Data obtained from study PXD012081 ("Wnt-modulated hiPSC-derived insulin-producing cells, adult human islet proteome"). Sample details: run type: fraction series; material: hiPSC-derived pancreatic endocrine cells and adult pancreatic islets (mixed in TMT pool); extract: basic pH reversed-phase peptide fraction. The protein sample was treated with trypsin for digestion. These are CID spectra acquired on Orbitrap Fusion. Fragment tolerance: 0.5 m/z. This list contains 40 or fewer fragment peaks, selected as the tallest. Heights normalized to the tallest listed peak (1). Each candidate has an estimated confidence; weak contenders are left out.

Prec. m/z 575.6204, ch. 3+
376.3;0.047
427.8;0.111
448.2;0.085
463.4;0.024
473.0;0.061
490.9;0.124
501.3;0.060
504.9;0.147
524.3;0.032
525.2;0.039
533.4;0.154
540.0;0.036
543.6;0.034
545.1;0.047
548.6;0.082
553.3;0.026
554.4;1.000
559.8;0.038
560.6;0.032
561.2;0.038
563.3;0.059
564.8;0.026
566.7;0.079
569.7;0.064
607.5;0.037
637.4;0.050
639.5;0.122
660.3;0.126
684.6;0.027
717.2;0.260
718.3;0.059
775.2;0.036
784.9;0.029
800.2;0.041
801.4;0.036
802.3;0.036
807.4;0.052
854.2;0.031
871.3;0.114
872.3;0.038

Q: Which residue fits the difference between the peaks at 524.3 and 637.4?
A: Spacing 113.1 -> leucine or isoleucine (L/I), residue mass 113.1.

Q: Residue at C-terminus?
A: Arginine (R).

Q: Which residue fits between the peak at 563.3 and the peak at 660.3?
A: gap=97.0; residue=proline (P); residue mass=97.1

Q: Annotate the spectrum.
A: y3 +LC[Carbamidomethyl]R = 448.2; y4 +D = 563.3; y5 +P = 660.3; y6 +G = 717.2; y7 2+ +H = 427.8; y8 2+ +A = 463.4; b2 +[TMT6plex]-FM[Oxidation] = 524.3; b3 +L = 637.4; b4 +Y = 800.2; b5 +A = 871.3; b6 2+ +H = 504.9; b7 2+ +G = 533.4; b9 2+ +PD = 639.5; y6 M+1 = 718.3; b5 M+1 = 872.3

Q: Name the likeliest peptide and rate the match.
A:
  [TMT6plex]-FM[Oxidation]LYAHGPDLC[Carbamidomethyl]R: confident

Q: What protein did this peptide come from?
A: Ribonuclease 3 (DROSHA, Q9NRR4), residues 1021 to 1032.